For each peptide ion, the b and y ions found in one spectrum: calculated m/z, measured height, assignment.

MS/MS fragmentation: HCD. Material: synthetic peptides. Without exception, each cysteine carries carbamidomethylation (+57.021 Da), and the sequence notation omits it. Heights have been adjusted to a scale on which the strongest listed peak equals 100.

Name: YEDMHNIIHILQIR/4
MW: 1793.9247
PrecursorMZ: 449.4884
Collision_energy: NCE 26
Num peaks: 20
175.119 11 y1
288.203 11 y2
293.113 12 b2
390.248 29 y6 2+
408.140 11 b3
416.262 36 y3
419.591 29 y10 3+
446.790 6 y7 2+
463.271 43 y11 3+
501.614 100 y12 3+
529.346 79 y4
544.628 93 y13 3+
560.353 32 y9 2+
577.258 18 b9 2+
628.883 27 y10 2+
642.430 45 y5
694.403 7 y11 2+
779.489 19 y6
903.367 9 b7
1016.451 9 b8

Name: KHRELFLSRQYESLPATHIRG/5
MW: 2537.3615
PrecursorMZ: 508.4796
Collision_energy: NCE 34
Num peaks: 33
232.140 9 y2
241.645 55 y4 2+
266.161 2 b2
276.156 3 b4 2+
292.169 33 y5 2+
327.688 6 y6 2+
332.698 9 b5 2+
345.224 63 y3
376.214 100 y7 2+
389.896 3 b9 3+
406.232 7 b6 2+
432.583 2 b10 3+
432.756 2 y8 2+
462.774 3 b7 2+
476.272 5 y9 2+
482.283 76 y4
486.937 5 b11 3+
506.290 2 b8 2+
529.951 17 b12 3+
558.962 31 b13 3+
576.644 5 y15 3+
583.331 63 y5
584.341 25 b9 2+
596.657 4 b14 3+
648.370 3 b10 2+
654.368 41 y6
706.376 5 y18 3+
729.902 3 b11 2+
751.421 65 y7
794.423 12 b12 2+
807.921 3 y14 2+
837.939 23 b13 2+
894.481 16 b14 2+

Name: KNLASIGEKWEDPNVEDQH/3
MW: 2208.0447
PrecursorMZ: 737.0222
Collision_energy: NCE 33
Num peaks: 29
156.077 100 y1
243.145 10 b2
284.135 15 y2
356.229 9 b3
399.162 19 y3
419.688 8 y7 2+
427.266 9 b4
514.298 5 b5
528.205 20 y4
564.314 4 b10 2+
627.273 9 y5
627.382 7 b6
628.835 3 b11 2+
684.404 3 b7
686.349 9 b12 2+
698.810 3 y11 2+
741.316 9 y6
813.446 11 b8
838.369 52 y7
841.431 2 b15 2+
891.900 3 y15 2+
927.419 3 y16 2+
941.541 6 b9
953.396 11 y8
983.961 2 y17 2+
1082.438 6 y9
1256.663 2 b11
1268.518 3 y10
1371.690 2 b12

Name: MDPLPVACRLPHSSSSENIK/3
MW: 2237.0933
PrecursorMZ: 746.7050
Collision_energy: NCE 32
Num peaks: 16
147.113 13 y1
247.075 14 b2
260.197 2 y2
344.127 22 b3
374.240 3 y3
457.212 3 b4
737.868 7 b13 2+
757.873 3 y13 2+
764.378 3 y7
793.391 10 y14 2+
842.925 11 y15 2+
851.411 7 y8
891.452 100 y16 2+
947.994 3 y17 2+
996.520 10 y18 2+
1085.522 3 y10

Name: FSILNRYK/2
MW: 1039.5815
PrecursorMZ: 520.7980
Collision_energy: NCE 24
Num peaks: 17
147.113 10 y1
235.108 44 b2
310.176 7 y2
347.206 3 y5 2+
348.192 14 b3
366.214 2 b6 2+
403.748 75 y6 2+
447.264 70 y7 2+
461.276 4 b4
466.277 6 y3
575.319 1 b5
580.320 59 y4
693.404 100 y5
731.420 10 b6
806.488 54 y6
893.520 30 y7
894.483 13 b7

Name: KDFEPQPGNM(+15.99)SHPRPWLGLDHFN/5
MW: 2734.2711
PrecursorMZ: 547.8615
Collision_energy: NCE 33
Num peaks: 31
133.061 30 y1
244.129 36 b2
260.624 3 b4 2+
280.129 35 y2
309.150 5 b5 2+
373.179 15 b6 2+
391.198 36 b3
417.188 12 y3
421.706 1 b7 2+
520.240 100 b4
525.932 7 y13 3+
532.215 2 y4
549.772 2 y9 2+
574.944 1 y14 3+
612.958 3 y15 3+
617.293 25 b5
627.823 1 y10 2+
631.965 7 y16 3+
645.299 3 y5
664.316 82 y17 3+
676.349 22 y11 2+
702.321 6 y6
739.353 5 y19 3+
744.878 5 y12 2+
745.352 7 b6
788.394 40 y13 2+
815.405 2 y7
842.404 5 b7
861.912 1 y14 2+
947.444 4 y16 2+
1098.537 2 y9